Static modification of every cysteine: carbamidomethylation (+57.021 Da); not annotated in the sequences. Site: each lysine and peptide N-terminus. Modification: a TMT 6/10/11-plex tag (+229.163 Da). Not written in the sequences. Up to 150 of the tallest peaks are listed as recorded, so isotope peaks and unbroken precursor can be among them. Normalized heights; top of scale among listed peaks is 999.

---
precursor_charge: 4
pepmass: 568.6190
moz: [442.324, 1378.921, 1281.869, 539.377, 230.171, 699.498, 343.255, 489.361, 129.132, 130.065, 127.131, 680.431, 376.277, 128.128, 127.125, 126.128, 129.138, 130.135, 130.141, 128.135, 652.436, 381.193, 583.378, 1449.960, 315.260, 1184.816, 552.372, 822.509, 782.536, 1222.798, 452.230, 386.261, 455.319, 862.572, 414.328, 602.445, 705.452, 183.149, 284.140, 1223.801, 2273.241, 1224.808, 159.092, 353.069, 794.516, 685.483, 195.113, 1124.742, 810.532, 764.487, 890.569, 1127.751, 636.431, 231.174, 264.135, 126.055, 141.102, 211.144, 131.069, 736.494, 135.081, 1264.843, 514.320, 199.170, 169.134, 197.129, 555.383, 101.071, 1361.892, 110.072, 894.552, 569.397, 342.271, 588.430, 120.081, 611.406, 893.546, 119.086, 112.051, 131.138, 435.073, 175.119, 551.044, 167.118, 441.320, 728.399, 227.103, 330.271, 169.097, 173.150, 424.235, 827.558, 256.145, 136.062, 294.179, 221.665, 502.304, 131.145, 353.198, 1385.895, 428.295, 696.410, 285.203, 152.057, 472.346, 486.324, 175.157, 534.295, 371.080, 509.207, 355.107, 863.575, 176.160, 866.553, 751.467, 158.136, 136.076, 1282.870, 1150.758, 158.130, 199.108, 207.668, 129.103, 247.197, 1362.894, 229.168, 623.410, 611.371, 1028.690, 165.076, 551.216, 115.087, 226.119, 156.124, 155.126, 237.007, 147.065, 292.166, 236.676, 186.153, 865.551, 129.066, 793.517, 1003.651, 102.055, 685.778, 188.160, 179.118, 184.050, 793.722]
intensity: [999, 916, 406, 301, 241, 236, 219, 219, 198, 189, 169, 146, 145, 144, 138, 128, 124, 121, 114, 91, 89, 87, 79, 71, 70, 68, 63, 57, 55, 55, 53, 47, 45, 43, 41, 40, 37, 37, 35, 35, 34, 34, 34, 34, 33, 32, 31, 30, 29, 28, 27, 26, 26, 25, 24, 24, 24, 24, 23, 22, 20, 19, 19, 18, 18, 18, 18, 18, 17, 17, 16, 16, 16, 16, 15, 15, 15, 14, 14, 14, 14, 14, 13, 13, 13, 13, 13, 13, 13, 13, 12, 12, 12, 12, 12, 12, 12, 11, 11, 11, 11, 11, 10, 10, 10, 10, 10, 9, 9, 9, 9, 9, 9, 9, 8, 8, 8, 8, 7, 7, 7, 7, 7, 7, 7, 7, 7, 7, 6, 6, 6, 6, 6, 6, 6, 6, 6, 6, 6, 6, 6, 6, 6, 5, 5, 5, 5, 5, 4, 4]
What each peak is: 442.324 b2; 1378.921 y8; 1281.869 y7; 539.377 b3; 230.171 cleaved tag; 699.498 y4; 343.255 b1; 489.361 y2; 129.132 reporter; 127.131 reporter; 680.431 int(PPKQ); 376.277 y1; 128.128 reporter; 127.125 reporter; 126.128 reporter; 129.138 reporter; 130.135 reporter; 130.141 reporter; 128.135 reporter; 381.193 int(PPW); 583.378 int(PKQ); 1449.960 y9; 315.260 a1; 1184.816 y6; 552.372 int(PPK); 822.509 b5; 452.230 int(PPWA); 455.319 int(PK); 414.328 a2; 602.445 y3; 183.149 int(PI-28); 284.140 int(PW); 159.092 imm W; 794.516 a5; 195.113 int(PP); 810.532 y5-17; 890.569 int(PPKQPI); 636.431 b4; 231.174 cleaved tag iso1; 141.102 int(AP-28); 211.144 int(PI); 1264.843 y7-17; 169.134 int(VP-28); 197.129 int(VP); 101.071 imm Q; 1361.892 y8-17; 894.552 b6 iso1; 893.546 b6; 131.138 reporter; 167.118 int(PP-28); 169.097 int(AP); 827.558 y5; 256.145 int(PW-28); 131.145 reporter; 486.324 int(KQ); 1282.870 y7 iso1; 1362.894 y8-17 iso1; 623.410 int(APPK); 226.119 int(QP); 865.551 a6; 793.517 int(PKQPI)
Sequences that fit: {"IVPPWAPPKQPILK": 0.99}
Modified residues: only the fixed ones | Chemical formula: C103[13C]12H186N21[15N]3O22 | Calculated mass: 2270.4487 Da | Explained intensity: 80% | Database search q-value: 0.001 | Protein's organism: Homo sapiens | Neutral mass: 2270.447 Da

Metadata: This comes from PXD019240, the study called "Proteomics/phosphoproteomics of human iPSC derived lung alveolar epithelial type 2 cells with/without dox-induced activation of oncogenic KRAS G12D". The sample was sourced from Homo sapiens. Conditions of this sample: strain: iPSC line with NKX2-1 GFP and SFTPC tdTomato reporters; material: iPSC-derived alveolar epithelial type 2 cells; genotype: doxycycline-inducible KRAS G12D in AAVS1; extract: phosphopeptide enrichment; tmt mix: doxycycline vs vehicle. Enzyme: trypsin. The instrument in this experiment was Q Exactive HF-X. Multiply charged fragments may be listed at their singly charged m/z, since the data were charge-deconvoluted.